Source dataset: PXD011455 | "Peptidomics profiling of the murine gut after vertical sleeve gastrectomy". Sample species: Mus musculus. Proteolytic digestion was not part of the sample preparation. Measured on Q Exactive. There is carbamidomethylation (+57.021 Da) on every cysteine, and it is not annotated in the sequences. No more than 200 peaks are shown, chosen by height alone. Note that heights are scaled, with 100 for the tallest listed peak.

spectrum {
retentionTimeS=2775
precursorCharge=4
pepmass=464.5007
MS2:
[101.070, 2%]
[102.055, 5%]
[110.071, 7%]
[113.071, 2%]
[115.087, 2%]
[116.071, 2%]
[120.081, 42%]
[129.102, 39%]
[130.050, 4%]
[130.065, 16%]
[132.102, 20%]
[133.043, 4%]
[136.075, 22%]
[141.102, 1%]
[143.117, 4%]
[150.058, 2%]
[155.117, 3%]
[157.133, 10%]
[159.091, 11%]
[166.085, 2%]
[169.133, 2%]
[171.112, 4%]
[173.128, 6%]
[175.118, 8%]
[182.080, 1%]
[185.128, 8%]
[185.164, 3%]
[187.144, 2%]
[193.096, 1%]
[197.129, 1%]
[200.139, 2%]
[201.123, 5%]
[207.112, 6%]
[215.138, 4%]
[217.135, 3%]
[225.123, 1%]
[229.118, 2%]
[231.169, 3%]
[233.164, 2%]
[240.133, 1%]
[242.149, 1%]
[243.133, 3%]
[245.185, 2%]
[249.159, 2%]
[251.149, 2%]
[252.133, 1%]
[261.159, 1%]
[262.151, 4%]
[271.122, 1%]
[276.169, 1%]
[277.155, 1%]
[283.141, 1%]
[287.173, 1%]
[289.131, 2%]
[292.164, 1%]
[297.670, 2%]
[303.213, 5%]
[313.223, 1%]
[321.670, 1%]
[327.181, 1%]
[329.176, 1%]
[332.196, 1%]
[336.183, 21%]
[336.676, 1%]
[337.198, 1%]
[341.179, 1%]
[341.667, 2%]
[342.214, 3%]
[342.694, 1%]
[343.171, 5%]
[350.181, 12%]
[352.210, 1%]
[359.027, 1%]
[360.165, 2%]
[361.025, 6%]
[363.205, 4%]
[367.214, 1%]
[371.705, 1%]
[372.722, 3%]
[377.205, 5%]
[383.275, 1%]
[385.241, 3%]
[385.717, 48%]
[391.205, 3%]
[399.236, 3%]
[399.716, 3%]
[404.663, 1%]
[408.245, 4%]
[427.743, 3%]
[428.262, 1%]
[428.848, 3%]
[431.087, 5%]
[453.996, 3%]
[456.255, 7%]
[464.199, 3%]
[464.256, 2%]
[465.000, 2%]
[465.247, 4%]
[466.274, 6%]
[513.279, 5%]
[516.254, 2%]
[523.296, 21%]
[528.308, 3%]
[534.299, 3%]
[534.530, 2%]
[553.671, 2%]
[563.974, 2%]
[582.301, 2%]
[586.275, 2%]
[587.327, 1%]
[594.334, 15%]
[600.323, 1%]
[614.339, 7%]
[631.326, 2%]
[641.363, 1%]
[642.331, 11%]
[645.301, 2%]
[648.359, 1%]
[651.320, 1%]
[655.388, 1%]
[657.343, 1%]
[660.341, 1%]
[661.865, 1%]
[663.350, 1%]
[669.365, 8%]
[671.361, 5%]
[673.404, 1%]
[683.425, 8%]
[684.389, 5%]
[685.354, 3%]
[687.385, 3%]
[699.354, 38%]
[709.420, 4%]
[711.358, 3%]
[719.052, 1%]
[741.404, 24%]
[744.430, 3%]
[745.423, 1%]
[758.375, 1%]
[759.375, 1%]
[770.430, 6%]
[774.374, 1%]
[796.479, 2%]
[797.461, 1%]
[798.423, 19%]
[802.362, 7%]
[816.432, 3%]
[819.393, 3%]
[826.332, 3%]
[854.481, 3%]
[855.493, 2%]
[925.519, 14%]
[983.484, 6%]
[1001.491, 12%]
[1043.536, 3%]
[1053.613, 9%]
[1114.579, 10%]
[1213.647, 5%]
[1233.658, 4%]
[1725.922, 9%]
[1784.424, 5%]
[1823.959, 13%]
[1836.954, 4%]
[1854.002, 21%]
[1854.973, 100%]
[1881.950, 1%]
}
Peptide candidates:
1. [Acetyl]-SGRLWCKAIFAGYKR, probability 99%
Chemical formula: C85H131N25O20S; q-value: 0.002; From protein: Large ribosomal subunit protein eL33 (Rpl35a, O55142); Position in protein: 2-16; Protein's organism: Mus musculus; Precursor neutral mass: 1853.974 Da; Residues whose order the peaks leave open: G2-R3
Ions assigned: 175.118 y1 | 303.213 y2 | 466.274 y3 | 523.296 y4 | 262.151 y4^2 | 594.334 y5 | 297.670 y5^2 | 741.404 y6 | 854.481 y7 | 427.743 y7^2 | 925.519 y8 | 1053.613 y9 | 1213.647 y10 | 1725.922 y14 | 130.050 b1 | 343.171 b3 | 456.255 b4 | 642.331 b5 | 321.670 b5^2 | 802.362 b6 | 1001.491 b8 | 1114.579 b9 | 631.326 b10^2 | 983.484 b8-H2O | 102.055 a1 | 428.262 a4 | 614.339 a5 | 1854.973 precursor | 313.223 KAI internal | 332.196 AIF internal | 360.165 CKA internal | 120.081 imm. F | 133.043 imm. C(cam) | 136.075 imm. Y | 159.091 imm. W